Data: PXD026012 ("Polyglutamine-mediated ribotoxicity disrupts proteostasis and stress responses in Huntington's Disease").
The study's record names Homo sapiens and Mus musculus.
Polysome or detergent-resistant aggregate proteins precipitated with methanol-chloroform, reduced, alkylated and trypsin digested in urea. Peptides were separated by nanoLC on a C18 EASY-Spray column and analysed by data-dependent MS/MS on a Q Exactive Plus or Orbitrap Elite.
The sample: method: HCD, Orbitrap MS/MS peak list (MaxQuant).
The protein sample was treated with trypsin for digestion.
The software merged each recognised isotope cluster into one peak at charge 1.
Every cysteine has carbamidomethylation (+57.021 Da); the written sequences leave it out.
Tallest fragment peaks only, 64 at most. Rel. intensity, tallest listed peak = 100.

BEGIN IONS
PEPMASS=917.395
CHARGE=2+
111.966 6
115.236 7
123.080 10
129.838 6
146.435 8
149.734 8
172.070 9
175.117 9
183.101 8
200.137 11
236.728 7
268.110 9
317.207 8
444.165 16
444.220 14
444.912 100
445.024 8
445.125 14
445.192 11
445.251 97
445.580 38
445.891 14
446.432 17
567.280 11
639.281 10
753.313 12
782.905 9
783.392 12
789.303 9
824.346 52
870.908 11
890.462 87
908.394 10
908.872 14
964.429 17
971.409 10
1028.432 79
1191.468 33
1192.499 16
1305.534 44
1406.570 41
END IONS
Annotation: y9 (1028.432), y7 (824.346), y11 (1305.534), y12 (1406.570), precursor-17^2 (908.872), y6 (753.313), y5 (639.281), y8 (971.409), precursor-18^2 (908.394), b8-17 (789.303), b2 (172.070), y1 (175.117)
Top hit: GNAGQTNYGFANSTM[Oxidation]ER, probability 99%
Modified residues: oxidation on M15; Chemical formula: C74H112N24O29S; Bond coverage: 9 of 16; Organism: Mus musculus; Precursor neutral mass: 1832.775 Da; Residues whose order the peaks leave open: G1-N2, A3-Q5, N7-Y8, S13-E16